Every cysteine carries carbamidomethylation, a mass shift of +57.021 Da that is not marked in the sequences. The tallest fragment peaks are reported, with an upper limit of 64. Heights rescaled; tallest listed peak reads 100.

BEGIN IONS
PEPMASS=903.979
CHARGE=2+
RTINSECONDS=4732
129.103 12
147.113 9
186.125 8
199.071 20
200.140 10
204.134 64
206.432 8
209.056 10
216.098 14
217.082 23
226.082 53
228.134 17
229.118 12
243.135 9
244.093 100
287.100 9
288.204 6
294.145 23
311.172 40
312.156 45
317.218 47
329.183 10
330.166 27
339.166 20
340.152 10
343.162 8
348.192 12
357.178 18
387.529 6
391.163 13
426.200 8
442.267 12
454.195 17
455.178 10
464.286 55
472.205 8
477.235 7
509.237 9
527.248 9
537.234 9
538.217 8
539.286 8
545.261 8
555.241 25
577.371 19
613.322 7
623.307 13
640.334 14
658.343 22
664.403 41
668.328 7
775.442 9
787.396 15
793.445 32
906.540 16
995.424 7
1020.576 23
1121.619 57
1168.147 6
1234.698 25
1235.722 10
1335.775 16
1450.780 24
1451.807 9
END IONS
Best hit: ENIDTLTNLESLFLGK
Reliability: 99%
Modifications: none; Matched intensity: 76%; Cleavages seen: 14 of 15; Taxon: Homo sapiens; Stretches of unproven order: E1-N2
Peaks accounted for: 147.113 (y1), 204.134 (y2), 317.218 (y3), 464.286 (y4), 577.371 (y5), 664.403 (y6), 793.445 (y7), 906.540 (y8), 1020.576 (y9), 1121.619 (y10), 1234.698 (y11), 1450.780 (y13), 244.093 (b2), 357.178 (b3), 472.205 (b4), 129.103 (y1-18), 186.125 (y2-18), 775.442 (y7-18), 226.082 (b2-18), 339.166 (b3-18), 340.152 (b3-17), 454.195 (b4-18), 455.178 (b4-17), 555.241 (b5-18), 668.328 (b6-18), 216.098 (a2), 329.183 (a3), 199.071 (internal-DT-18), 200.140 (internal-NI-28), 217.082 (internal-DT), 228.134 (internal-NI), 229.118 (internal-ID), 243.135 (internal-LE), 312.156 (internal-IDT-18), 330.166 (internal-IDT), 343.162 (internal-NID), 348.192 (internal-SLF), 442.267 (internal-LTNL), 477.235 (internal-ESLF)

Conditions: Origin (species): Homo sapiens. Sample details: clinical group: histologically normal; time: adult; material: monocytes; extract: basic reversed-phase peptide fractionation; method: basic reversed-phase fractionation, LTQ Orbitrap Elite; fraction: 16. Acquired with HCD fragmentation.